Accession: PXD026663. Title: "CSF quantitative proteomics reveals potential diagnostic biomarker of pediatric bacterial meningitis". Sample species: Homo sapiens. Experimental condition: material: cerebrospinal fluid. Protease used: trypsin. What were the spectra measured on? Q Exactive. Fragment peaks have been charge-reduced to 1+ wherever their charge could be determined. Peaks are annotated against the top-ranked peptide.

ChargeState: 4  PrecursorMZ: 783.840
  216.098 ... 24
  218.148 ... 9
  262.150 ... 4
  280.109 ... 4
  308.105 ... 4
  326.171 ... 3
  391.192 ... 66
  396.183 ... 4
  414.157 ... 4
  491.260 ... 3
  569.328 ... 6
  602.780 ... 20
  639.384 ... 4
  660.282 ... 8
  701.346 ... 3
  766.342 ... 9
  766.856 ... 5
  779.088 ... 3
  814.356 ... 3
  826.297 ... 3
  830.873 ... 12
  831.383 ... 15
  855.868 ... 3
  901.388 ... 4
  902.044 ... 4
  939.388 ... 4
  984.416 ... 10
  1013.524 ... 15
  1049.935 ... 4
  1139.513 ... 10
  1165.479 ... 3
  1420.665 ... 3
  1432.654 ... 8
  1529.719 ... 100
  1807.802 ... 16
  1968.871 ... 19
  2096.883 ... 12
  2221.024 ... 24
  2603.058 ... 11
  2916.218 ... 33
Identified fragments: -
Sequence: unknown
Observed mass: 3131.331 Da